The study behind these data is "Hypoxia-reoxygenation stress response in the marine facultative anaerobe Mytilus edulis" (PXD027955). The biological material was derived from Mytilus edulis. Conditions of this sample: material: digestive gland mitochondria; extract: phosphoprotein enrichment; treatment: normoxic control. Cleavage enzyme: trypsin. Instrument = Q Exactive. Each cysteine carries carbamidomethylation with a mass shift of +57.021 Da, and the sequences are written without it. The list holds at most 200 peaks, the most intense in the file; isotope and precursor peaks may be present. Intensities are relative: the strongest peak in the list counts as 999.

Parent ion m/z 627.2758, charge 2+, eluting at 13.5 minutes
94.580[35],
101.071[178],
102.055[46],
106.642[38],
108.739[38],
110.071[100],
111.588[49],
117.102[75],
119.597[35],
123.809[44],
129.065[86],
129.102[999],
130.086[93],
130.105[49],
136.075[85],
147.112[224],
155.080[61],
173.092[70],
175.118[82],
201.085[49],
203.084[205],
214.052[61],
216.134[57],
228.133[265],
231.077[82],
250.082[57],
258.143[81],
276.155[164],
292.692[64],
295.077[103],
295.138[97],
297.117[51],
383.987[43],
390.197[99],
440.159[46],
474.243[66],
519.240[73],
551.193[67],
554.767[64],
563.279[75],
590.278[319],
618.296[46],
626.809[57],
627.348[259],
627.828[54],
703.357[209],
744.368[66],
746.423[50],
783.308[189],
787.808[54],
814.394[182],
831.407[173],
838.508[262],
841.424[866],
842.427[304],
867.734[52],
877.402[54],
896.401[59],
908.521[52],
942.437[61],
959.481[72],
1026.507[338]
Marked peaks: 147.112 (y1 +K), 276.155 (y2 +E), 390.197 (y3 +N), 519.240 (y4 +E), 590.278 (y5 +A), 703.357 (y6 +I), 831.407 (y7 +Q), 959.481 (y8 +Q), 295.077 (b2 +M(+15.99)M(+15.99)), 551.193 (b4 +QQ), 129.102 (y1-H2O), 130.086 (y1-NH3), 258.143 (y2-H2O), 814.394 (y7-NH3), 942.437 (y8-NH3), 231.077 (b2-CH4SO), 101.071 (imm(Q)), 102.055 (imm(E)), 130.105 (y1-H2O M+1)
Assignment: M(+15.99)M(+15.99)QQIAENEK
Reliability: confident
Other contenders: none in contention
Molecular formula: C49H84N14O20S2; Error: -4.6 ppm; Matched intensity: 41%; Backbone bonds with an ion: 8 of 9; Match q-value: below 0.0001; Species: Mytilus edulis